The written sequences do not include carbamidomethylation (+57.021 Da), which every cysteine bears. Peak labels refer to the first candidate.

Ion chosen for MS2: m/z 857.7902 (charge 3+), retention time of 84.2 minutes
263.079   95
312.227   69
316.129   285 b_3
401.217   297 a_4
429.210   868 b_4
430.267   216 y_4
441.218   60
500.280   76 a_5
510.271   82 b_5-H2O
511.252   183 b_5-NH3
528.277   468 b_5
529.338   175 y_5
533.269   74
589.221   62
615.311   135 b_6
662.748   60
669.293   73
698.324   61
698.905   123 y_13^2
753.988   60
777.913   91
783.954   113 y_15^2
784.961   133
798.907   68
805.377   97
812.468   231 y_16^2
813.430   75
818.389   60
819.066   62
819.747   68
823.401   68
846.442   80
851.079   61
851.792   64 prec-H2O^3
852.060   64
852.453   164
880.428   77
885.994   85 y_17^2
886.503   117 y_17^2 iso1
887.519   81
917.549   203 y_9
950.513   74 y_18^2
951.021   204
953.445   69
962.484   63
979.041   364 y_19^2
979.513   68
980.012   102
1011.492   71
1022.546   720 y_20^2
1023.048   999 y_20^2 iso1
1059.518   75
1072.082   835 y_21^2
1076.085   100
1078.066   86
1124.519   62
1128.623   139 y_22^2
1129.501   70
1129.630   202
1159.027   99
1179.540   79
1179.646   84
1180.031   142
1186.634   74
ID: NSNIVSGEFGGITQHIGAFIVPVSK
How sure: 99%
Also possible: none close
Mods: none; Chemical formula: C116H183N31O35; Matched intensity: 66%; Cleavages seen: 12 of 24

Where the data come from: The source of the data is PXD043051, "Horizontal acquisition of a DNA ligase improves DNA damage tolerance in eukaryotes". This sample is of Adineta vaga origin. Conditions of this sample: material: whole animal soluble protein extract. Digestion was done with trypsin. Source instrument: timsTOF Pro.